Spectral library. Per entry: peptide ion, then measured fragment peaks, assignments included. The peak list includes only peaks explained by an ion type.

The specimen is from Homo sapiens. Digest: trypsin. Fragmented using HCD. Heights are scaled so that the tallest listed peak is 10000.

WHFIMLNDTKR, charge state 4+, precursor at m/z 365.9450
110.072 <620> "Imm-H"
120.081 <1813> "Imm-F"
159.093 <1686> "Imm-W"
175.120 <2688> "y1"
193.632 <547> "y3-H2O 2+"
202.636 <4072> "y3 2+"
217.138 <5874> "internal-IM-CO"
228.135 <523> "internal-LN"
245.134 <936> "internal-IM"
260.149 <428> "y4 2+"
285.136 <1702> "internal-HF"
303.216 <1986> "y2"
308.657 <688> "y5-NH3 2+"
317.171 <2651> "y5 2+"
324.148 <5039> "b2"
373.714 <6323> "y6 2+"
398.223 <814> "internal-HFI"
404.265 <3396> "y3"
439.233 <4250> "y7 2+"
471.217 <7529> "b3"
519.294 <4360> "y4"
584.298 <550> "b4"
616.308 <2527> "y5-NH3"
633.335 <10000> "y5"
746.421 <1847> "y6"
Reliability: high, 99%

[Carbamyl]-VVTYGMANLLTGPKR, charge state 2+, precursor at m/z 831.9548
115.087 <4939> "a1"
136.076 <2463> "Imm-Y"
143.081 <10000> "b1"
173.129 <777> "internal-VT-CO"
175.118 <2117> "y1"
183.111 <379> "internal-VT-H2O"
201.123 <2068> "internal-VT"
242.149 <9014> "b2"
299.171 <522> "internal-ANL"
315.203 <393> "a3"
322.140 <2240> "internal-TYG"
325.186 <8379> "b3-H2O"
343.198 <3530> "b3"
400.267 <544> "y3"
457.288 <3037> "y4"
488.252 <1901> "b4-H2O"
558.337 <2832> "y5"
563.281 <2561> "b5"
660.859 <1315> "y12 2+"
671.421 <2817> "y6"
784.505 <1541> "y7"
881.515 <473> "y8-NH3"
898.546 <3440> "y8"
952.545 <523> "y9-NH3"
969.581 <4873> "y9"
1100.625 <2598> "y10"
1140.627 <629> "y11-NH3"
1157.642 <9629> "y11"
1320.704 <4958> "y12"
1421.759 <3027> "y13"
1422.770 <4263> "y13 isotope"
Reliability: high, 99%